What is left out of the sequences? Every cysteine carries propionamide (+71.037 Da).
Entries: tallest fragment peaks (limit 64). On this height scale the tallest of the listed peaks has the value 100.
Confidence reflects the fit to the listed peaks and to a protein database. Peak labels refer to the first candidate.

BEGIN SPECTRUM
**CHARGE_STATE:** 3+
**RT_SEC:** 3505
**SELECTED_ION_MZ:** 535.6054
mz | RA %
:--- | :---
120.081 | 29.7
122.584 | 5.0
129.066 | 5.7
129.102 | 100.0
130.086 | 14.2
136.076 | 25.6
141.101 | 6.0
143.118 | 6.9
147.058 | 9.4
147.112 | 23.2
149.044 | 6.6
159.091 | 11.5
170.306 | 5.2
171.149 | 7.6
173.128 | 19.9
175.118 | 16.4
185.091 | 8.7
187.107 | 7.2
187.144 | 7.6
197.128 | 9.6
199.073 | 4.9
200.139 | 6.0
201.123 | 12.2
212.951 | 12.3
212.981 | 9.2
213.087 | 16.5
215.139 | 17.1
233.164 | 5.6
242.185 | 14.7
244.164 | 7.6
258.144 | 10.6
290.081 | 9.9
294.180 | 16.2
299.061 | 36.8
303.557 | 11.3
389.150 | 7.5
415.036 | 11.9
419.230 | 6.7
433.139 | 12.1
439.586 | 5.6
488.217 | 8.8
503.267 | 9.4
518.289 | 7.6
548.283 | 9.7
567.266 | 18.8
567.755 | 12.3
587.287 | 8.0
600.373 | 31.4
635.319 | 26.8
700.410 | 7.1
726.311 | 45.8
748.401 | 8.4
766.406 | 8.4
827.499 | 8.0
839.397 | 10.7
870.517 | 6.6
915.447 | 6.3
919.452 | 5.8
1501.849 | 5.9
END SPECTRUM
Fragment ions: 147.112 y1 +K, 548.283 y6, 635.319 y7 +S, 748.401 y8 +I, 919.452 y11 +GGG, 290.081 b2 +CD, 389.150 b3 +V, 488.217 b4 +V, 587.287 b5 +V, 129.102 y1-H2O, 130.086 y1-NH3, 200.139 y2-H2O, 201.123 y2-NH3, 839.397 b9-H2O, 147.058 a1
Call: CDVVVVGGGISGMAAAK - 0.90
Modified residues: only the fixed ones
Molecular formula: C67H117N19O22S2
Calculated monoisotopic mass: 1603.8062 Da
Share of listed intensity explained: 32%
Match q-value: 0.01
Organism: Bos taurus
Order taken from the database: C1-D2, G12-A16

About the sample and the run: Organism: Bos taurus. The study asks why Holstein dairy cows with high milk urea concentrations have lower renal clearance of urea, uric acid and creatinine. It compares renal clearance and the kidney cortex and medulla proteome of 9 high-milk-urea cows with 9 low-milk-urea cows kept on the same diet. The sample: strain: German Holstein; material: kidney cortex and medulla; medium: total mixed ration, 15% crude protein. Proteolysis: trypsin. MS/MS acquired on Q Exactive HF.